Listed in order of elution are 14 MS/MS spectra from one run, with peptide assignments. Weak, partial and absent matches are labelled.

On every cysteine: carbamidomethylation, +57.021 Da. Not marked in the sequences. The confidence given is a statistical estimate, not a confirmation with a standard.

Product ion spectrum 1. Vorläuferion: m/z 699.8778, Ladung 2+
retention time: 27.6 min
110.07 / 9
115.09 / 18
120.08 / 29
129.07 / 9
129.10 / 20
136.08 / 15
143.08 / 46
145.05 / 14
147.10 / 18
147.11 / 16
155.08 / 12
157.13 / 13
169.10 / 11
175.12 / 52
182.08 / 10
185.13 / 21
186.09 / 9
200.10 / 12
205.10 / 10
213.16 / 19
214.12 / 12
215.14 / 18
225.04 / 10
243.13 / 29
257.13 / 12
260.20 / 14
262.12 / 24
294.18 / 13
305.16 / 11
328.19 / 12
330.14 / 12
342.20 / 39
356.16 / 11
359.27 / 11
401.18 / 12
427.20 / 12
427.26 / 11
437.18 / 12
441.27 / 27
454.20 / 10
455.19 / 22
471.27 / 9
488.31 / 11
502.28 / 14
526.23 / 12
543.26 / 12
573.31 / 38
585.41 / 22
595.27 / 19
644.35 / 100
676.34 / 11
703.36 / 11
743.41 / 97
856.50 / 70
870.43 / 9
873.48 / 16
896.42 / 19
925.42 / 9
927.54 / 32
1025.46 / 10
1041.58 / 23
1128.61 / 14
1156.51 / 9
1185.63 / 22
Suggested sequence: AAAGSNALVAAQQAR
Probability correct: 99%
Fragment ions:
mz,ion
115.09,a(2)
129.07,internal AG
143.08,b(2)
157.13,internal AL-CO
175.12,y(1)
185.13,internal AL
186.09,internal NA
200.10,internal AQ
213.16,internal LV
214.12,b(3)
257.13,internal QQ
330.14,internal AGSN
454.20,b(6)-H2O
455.19,b(6)-NH3
502.28,y(4)
526.23,b(7)-NH3
543.26,b(7)
573.31,y(5)
644.35,y(6)
743.41,y(7)
856.50,y(8)
927.54,y(9)
1041.58,y(10)
1128.61,y(11)
1185.63,y(12)

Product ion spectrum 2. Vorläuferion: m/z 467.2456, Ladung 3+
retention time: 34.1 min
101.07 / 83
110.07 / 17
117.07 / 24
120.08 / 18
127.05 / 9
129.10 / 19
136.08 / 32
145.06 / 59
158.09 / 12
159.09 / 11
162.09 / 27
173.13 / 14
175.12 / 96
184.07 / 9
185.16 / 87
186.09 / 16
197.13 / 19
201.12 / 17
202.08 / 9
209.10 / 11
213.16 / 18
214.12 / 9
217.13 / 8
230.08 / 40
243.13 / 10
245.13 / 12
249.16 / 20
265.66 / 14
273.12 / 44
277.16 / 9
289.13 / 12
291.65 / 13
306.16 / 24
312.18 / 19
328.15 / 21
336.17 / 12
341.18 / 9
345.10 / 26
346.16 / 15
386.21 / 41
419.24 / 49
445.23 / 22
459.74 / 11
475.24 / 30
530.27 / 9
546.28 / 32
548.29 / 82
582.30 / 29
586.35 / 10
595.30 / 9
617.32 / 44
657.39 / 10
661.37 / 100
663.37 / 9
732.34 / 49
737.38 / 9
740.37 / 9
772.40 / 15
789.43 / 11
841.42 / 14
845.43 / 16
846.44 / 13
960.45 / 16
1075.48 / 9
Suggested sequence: HAHVITSAPFYR at M+1
Probability correct: 90%
Fragment ions:
mz,ion
110.07,imm. H
120.08,imm. F
136.08,imm. Y
158.09,y(1)-NH3
175.12,y(1)
209.10,b(2)
291.65,y(4)^2
328.15,b(3)-H2O
346.16,b(3)
445.23,b(4)
582.30,y(4)
740.37,y(6)
841.42,y(7)

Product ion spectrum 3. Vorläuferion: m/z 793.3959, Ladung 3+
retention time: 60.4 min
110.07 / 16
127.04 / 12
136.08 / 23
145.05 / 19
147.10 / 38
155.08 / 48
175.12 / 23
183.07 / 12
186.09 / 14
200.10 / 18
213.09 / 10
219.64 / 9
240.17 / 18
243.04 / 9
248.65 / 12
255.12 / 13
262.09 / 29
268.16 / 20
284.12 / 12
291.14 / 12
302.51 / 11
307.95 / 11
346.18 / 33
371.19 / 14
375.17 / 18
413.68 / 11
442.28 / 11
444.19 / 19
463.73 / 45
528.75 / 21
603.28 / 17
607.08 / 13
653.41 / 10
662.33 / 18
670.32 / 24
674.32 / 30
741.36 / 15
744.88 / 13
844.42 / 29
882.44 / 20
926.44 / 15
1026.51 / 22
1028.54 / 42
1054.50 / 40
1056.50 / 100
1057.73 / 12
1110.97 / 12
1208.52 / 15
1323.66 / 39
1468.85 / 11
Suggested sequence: RQQEQANAQPGLPDAVAAADGNR at M+1
Probability correct: 90%
Fragment ions:
mz,ion
155.08,internal PG
175.12,y(1)
186.09,internal AN
200.10,internal QA
213.09,internal PD
268.16,internal PGL
284.12,internal PDA
346.18,y(3)
371.19,b(6)^2
444.19,y(4)-NH3
463.73,b(8)^2
528.75,y(11)^2
603.28,y(6)
662.33,y(14)^2
670.32,b(5)
674.32,y(7)
741.36,b(6)
844.42,y(9)
926.44,b(8)
1026.51,a(9)
1054.50,b(9)
1056.50,y(11)
1323.66,y(14)

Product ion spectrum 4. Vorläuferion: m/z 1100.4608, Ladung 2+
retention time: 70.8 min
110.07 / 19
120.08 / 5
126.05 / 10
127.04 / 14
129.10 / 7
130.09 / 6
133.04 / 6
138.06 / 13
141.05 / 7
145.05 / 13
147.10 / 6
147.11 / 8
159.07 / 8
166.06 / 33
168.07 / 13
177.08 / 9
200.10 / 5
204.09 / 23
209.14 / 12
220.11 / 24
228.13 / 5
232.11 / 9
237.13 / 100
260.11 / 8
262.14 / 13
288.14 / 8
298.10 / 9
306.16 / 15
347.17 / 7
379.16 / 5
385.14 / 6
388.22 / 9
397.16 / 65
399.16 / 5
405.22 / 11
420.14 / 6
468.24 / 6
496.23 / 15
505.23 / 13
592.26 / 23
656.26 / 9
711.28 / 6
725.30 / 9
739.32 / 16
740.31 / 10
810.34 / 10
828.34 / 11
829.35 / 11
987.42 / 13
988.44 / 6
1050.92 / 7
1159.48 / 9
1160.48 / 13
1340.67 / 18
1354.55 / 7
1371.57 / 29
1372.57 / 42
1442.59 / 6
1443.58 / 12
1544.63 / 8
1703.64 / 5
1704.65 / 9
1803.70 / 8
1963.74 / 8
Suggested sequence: VHCVCTAPDGDTFFSGGEDK at M+1
Probability correct: 99%
Fragment ions:
mz,ion
110.07,imm. H
120.08,imm. F
129.10,y(1)-H2O
130.09,y(1)-NH3
133.04,imm. C(cam)
147.11,y(1)
209.14,a(2)
232.11,internal CV-CO
237.13,b(2)
260.11,internal CV
262.14,y(2)
298.10,internal HC
379.16,b(3)-H2O
397.16,b(3)
420.14,internal CVC
496.23,b(4)
505.23,y(5)
592.26,y(6)
656.26,b(5)
739.32,y(7)
810.34,b(7)-H2O
828.34,b(7)
829.35,b(7) M+1
987.42,y(9)
1159.48,y(11)
1160.48,y(11) M+1
1354.55,y(13)-NH3
1371.57,y(13)
1372.57,y(13) M+1
1442.59,y(14)

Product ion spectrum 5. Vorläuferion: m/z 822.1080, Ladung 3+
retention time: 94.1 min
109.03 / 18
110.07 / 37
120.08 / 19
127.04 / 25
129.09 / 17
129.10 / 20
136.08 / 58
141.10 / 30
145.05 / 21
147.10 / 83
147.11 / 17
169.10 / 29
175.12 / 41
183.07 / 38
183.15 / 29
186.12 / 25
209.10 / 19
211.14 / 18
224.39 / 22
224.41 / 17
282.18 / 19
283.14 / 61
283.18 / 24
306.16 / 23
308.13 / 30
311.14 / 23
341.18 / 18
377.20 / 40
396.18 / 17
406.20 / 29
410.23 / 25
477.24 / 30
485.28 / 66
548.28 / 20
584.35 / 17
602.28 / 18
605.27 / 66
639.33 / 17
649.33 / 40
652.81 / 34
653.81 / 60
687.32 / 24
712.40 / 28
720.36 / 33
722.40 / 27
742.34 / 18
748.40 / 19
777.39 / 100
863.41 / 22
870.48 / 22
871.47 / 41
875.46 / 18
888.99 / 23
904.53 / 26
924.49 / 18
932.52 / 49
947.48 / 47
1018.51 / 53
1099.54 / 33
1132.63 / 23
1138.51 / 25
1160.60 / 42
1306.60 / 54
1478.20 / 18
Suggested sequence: YFPAHAPGKPIALNDGTQVPGGVR at M+2
Probability correct: 90%
Fragment ions:
mz,ion
110.07,imm. H
120.08,imm. F
136.08,imm. Y
175.12,y(1)
282.18,internal PIA
283.14,a(2)
283.18,internal PGK
306.16,internal PAH
311.14,b(2)
485.28,y(5)
584.35,y(6)
687.32,b(6)
712.40,y(7)
870.48,y(9)
1099.54,y(11)

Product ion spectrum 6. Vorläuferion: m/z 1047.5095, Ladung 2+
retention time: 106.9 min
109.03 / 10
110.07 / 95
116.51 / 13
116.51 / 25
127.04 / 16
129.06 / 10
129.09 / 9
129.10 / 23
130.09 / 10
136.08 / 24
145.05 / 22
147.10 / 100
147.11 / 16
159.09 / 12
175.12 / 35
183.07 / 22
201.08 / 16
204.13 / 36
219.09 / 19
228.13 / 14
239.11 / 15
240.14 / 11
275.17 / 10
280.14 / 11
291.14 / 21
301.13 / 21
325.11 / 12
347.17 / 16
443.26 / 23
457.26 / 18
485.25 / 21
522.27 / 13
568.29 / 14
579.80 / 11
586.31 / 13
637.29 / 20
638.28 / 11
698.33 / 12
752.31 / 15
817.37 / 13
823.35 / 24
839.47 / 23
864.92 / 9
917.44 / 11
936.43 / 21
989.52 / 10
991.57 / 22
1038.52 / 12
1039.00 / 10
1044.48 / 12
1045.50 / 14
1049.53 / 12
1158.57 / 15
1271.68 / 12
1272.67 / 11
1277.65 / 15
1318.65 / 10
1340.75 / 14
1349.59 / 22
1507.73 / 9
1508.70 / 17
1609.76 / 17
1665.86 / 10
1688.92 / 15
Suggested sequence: LAYHTACVQ[+0.9840]LLADCCIGK
Probability correct: 60%
Next best: LAYHTACVQLLADCCIGK at M+1 (30%)
A deamidated peptide is hard to tell from a heavier isotope of the unmodified one.
Fragment ions, assuming the first:
mz,ion
110.07,imm. H
129.10,y(1)-H2O
130.09,y(1)-NH3
136.08,imm. Y
147.11,y(1)
204.13,y(2)
457.26,a(4)
485.25,b(4)
568.29,b(5)-H2O
586.31,b(5)
637.29,y(5)
752.31,y(6)
817.37,b(7)
823.35,y(7)
864.92,y(15)-H2O^2
936.43,y(8)
1038.52,parent-H2O^2
1039.00,parent-NH3^2
1045.50,b(9)
1049.53,y(9)
1158.57,b(10)
1277.65,y(11)
1508.70,y(13)
1609.76,y(14)

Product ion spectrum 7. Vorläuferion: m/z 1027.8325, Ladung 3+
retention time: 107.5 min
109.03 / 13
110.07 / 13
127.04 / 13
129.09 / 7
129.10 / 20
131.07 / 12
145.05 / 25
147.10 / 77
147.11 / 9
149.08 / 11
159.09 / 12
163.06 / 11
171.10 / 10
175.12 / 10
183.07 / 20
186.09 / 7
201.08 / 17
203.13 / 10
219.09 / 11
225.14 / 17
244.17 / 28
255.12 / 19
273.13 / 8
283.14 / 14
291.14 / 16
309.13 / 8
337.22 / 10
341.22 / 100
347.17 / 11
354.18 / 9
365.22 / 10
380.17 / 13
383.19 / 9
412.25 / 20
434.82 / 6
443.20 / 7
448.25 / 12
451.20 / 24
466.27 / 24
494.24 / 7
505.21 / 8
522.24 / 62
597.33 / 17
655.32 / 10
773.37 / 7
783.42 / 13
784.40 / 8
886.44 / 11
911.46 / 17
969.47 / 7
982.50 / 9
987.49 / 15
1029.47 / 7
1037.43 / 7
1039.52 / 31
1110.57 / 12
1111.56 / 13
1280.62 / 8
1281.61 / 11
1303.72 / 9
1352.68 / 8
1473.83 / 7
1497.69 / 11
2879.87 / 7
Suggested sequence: GNHAAAPPGITPANAGWDTGNAGAGAWGQAPPK at M+1
Probability correct: 95%
Fragment ions:
mz,ion
110.07,imm. H
129.10,y(1)-H2O
147.11,y(1)
159.09,imm. W
186.09,internal AN
244.17,y(2)
283.14,internal PAN
309.13,b(3)
341.22,y(3)
354.18,internal PANA
365.22,internal PPGI
380.17,b(4)
412.25,y(4)
443.20,internal AWGQ
451.20,b(5)
466.27,internal PPGIT
494.24,a(6)
505.21,b(6)-NH3
522.24,b(6)
597.33,y(6)
773.37,b(9)
783.42,y(7)
886.44,b(10)
911.46,y(9)
969.47,b(11)-H2O
982.50,y(10)
987.49,b(11)
1039.52,y(11)
1110.57,y(12)
1111.56,y(12) M+1
1281.61,y(14)
1497.69,y(16)

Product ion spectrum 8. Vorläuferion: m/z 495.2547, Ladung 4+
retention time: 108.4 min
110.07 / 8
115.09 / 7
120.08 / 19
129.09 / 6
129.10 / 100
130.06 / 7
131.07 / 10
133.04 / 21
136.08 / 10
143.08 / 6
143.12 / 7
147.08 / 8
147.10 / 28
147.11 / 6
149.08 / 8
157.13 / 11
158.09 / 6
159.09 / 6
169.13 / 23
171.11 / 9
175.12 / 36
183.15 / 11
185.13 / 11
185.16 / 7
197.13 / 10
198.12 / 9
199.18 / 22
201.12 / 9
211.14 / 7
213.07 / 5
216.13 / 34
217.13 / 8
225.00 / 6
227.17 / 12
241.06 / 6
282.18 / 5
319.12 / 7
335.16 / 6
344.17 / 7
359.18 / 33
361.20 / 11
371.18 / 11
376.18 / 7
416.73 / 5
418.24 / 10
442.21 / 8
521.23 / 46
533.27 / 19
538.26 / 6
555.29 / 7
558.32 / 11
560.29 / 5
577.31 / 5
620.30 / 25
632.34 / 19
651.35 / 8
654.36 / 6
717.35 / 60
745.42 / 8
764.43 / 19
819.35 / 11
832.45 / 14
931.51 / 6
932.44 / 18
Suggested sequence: SKPFSDKEDLLPVCWR at M+1
Probability correct: 90%
Fragment ions:
mz,ion
120.08,imm. F
133.04,imm. C(cam)
158.09,y(1)-NH3
159.09,imm. W
175.12,y(1)
198.12,b(2)-H2O
216.13,b(2)
344.17,y(2)-NH3
359.18,y(5)^2
361.20,y(2)
521.23,y(3)
620.30,y(4)
717.35,y(5)

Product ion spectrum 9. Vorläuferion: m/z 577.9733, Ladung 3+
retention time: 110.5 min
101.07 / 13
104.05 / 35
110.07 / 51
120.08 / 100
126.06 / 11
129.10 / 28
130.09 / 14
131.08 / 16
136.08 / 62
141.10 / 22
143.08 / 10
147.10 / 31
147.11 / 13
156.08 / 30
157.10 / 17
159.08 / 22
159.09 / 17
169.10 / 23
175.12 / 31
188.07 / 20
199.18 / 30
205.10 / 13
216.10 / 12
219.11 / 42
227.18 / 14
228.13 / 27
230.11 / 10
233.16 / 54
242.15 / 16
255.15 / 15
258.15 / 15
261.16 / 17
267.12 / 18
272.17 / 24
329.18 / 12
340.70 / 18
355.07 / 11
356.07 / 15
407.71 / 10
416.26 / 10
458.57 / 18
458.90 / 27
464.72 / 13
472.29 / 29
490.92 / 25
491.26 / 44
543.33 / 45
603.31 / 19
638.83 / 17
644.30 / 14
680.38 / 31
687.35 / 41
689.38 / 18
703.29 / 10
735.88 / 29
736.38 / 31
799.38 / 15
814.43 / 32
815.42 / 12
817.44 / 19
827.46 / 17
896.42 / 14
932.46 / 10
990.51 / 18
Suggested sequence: IFPPASQYFHASLPR at M+1
Probability correct: 99%
Fragment ions:
mz,ion
101.07,imm. Q
110.07,imm. H
120.08,imm. F
131.08,internal AS-CO
136.08,imm. Y
141.10,internal PA-CO
159.08,internal AS
169.10,internal PA
175.12,y(1)
216.10,internal SQ
228.13,y(4)-NH3^2
233.16,a(2)
255.15,y(2)-NH3
261.16,b(2)
272.17,y(2)
340.70,y(6)^2
458.57,y(12)^3
458.90,y(12)^3 M+1
472.29,y(4)
490.92,y(13)^3
491.26,y(13)^3 M+1
543.33,y(5)
603.31,y(10)^2
638.83,y(11)^2
644.30,internal PPASQY
680.38,y(6)
687.35,y(12)^2
735.88,y(13)^2
736.38,y(13)^2 M+1
827.46,y(7)
990.51,y(8)

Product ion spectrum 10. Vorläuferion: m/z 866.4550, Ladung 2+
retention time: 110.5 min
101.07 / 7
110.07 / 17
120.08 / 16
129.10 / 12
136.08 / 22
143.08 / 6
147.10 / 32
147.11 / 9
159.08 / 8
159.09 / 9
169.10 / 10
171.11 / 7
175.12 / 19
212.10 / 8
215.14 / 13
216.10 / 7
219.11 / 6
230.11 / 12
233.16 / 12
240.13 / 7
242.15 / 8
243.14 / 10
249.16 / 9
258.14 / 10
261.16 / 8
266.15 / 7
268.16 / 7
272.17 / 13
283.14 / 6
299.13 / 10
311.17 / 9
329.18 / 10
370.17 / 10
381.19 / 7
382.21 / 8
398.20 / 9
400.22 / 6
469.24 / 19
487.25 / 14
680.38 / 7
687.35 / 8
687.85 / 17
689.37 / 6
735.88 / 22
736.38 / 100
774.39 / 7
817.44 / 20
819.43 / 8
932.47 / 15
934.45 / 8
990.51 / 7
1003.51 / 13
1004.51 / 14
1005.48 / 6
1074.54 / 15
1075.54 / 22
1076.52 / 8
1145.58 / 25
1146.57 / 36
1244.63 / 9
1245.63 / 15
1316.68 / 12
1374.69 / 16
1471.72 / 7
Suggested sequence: SAVSAAVAAADGACLQLR at M+1
Probability correct: 90%
Fragment ions:
mz,ion
101.07,imm. Q
159.08,b(2)
175.12,y(1)
212.10,internal SAA-H2O
230.11,internal SAA
240.13,b(3)-H2O
242.15,internal AAV
258.14,b(3)
329.18,internal AVSA
398.20,b(5)-H2O
469.24,b(6)-H2O
487.25,b(6)
689.37,y(5)
817.44,y(7)
932.47,y(8)
1003.51,y(9)
1004.51,y(9) M+1
1074.54,y(10)
1075.54,y(10) M+1
1145.58,y(11)
1146.57,y(11) M+1
1244.63,y(12)
1245.63,y(12) M+1

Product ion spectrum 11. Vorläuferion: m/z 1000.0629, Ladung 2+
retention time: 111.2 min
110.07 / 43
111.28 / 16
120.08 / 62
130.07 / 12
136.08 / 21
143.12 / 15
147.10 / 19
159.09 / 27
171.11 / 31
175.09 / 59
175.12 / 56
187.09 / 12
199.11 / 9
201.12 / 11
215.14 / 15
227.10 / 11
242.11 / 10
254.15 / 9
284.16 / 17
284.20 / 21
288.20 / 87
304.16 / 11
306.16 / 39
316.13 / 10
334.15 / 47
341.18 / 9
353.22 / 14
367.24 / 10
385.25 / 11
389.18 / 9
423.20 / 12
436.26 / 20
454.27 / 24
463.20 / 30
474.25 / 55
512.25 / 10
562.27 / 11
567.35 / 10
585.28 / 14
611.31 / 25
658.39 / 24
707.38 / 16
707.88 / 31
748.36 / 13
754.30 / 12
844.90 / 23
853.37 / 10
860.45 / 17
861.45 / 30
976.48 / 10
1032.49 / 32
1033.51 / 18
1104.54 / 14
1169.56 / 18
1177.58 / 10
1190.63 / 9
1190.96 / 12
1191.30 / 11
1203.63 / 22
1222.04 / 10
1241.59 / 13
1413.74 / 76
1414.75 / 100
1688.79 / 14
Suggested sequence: AVLTSLPLVQDLHHPAMR at M+1
Probability correct: 90%
Fragment ions:
mz,ion
110.07,imm. H
143.12,a(2)
171.11,b(2)
175.12,y(1)
284.20,b(3)
306.16,y(2)
367.24,b(4)-H2O
385.25,b(4)
454.27,b(5)-H2O
474.25,y(4)
567.35,b(6)-H2O
611.31,y(5)
707.38,y(12)^2
707.88,y(12)^2 M+1
748.36,y(6)
861.45,y(7)
976.48,y(8)
1104.54,y(9)
1413.74,y(12)
1414.75,y(12) M+1

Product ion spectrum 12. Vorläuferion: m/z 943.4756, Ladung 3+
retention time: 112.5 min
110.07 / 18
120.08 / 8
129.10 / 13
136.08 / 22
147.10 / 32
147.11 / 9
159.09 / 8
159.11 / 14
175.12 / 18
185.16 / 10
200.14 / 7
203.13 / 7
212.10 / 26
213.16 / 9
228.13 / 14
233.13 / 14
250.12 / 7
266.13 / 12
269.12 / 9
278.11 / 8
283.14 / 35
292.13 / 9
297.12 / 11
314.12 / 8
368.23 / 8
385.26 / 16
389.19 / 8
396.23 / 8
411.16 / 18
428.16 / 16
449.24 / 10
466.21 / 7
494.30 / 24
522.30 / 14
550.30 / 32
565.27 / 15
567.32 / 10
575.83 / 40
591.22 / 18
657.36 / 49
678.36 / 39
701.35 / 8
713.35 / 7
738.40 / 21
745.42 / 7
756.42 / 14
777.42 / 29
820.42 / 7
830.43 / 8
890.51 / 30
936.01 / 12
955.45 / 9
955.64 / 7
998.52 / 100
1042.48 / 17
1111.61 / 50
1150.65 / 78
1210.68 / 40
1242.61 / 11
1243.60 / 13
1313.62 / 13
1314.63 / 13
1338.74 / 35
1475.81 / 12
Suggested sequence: TALTM[+15.9949]TNVGAAAPNAIASLSNQYTSGGTK at M+2
Probability correct: 80%
Next best: another sequence or form (20%)
Fragment ions:
mz,ion
129.10,y(1)-H2O
136.08,imm. Y
147.11,y(1)
449.24,y(5)
713.35,y(7)
955.45,y(9)
1042.48,y(10)
1242.61,y(12)
1313.62,y(13)
1314.63,y(13) M+1

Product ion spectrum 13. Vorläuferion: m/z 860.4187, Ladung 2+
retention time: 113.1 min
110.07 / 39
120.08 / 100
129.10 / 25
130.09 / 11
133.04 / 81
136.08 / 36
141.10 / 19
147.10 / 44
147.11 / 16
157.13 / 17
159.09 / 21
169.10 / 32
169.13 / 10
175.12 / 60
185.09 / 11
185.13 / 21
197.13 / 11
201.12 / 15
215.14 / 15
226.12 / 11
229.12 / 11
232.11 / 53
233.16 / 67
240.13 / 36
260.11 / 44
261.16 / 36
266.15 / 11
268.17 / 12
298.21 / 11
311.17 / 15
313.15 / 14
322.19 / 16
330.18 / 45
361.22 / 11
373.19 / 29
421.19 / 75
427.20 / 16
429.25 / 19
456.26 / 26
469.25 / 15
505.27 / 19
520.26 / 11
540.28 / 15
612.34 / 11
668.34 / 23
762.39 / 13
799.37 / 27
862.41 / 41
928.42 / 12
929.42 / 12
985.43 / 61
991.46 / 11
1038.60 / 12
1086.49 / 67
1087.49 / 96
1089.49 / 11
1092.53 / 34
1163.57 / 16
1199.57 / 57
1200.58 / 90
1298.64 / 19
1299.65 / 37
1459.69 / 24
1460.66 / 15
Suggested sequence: FLCVLTGEMYSGSVR at M+1
Probability correct: 99%
Fragment ions:
mz,ion
120.08,imm. F
133.04,imm. C(cam)
136.08,imm. Y
175.12,y(1)
233.16,a(2)
261.16,b(2)
361.22,y(3)
373.19,internal LCV
421.19,b(3)
505.27,y(5)
520.26,b(4)
668.34,y(6)
799.37,y(7)
928.42,y(8)
929.42,y(8) M+1
985.43,y(9)
1086.49,y(10)
1087.49,y(10) M+1
1199.57,y(11)
1200.58,y(11) M+1
1298.64,y(12)
1299.65,y(12) M+1

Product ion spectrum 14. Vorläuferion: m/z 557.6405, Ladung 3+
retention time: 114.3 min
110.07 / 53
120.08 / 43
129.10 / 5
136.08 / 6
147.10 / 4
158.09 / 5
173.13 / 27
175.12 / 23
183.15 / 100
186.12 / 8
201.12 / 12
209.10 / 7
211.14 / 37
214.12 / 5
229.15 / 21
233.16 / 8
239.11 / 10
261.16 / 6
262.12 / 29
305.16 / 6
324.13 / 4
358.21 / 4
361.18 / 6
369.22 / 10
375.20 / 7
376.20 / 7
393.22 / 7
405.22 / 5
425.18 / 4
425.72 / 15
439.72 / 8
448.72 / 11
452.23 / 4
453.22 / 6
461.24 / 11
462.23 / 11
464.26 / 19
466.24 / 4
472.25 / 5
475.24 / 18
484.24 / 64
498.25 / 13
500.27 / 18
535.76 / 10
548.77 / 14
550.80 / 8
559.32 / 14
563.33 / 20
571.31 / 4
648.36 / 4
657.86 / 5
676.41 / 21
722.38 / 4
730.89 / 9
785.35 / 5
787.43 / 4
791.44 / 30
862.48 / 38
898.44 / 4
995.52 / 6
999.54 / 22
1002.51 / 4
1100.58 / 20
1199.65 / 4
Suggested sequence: PLFNVTHADIVAAFR
Probability correct: 99%
Fragment ions:
mz,ion
110.07,imm. H
120.08,imm. F
158.09,y(1)-NH3
173.13,internal VT-CO
175.12,y(1)
183.15,a(2)
186.12,internal NV-CO
201.12,internal VT
209.10,internal HA
211.14,b(2)
214.12,internal NV
233.16,internal LF-CO
239.11,internal TH
261.16,internal LF
262.12,internal FN
305.16,y(2)-NH3
324.13,internal HAD
358.21,b(3)
361.18,internal FNV
375.20,internal LFN
376.20,y(3)-NH3
393.22,y(3)
405.22,b(7)^2
425.18,internal THAD
464.26,y(4)
472.25,b(4)
498.25,b(9)^2
500.27,y(9)^2
550.80,y(10)^2
563.33,y(5)
676.41,y(6)
722.38,y(13)-NH3^2
730.89,y(13)^2
787.43,y(14)^2
791.44,y(7)
862.48,y(8)
999.54,y(9)
1100.58,y(10)
1199.65,y(11)

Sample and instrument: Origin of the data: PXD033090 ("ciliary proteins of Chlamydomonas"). Taxonomy: Chlamydomonas reinhardtii. The study asks how different transition zone proteins control the protein composition of cilia in Chlamydomonas reinhardtii. Cilia were isolated from wild type and three transition zone mutants (tctn1, cep290, nphp4) and profiled by label-free proteomics. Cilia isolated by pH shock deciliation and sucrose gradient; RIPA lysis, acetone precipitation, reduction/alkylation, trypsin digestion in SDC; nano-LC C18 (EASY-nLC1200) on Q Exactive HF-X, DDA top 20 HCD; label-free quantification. Recorded for this sample: strain: 21gr (CC-1690, mt+); genotype: wild type; material: cilia. The enzyme used for digestion was trypsin. Fragmentation type: HCD.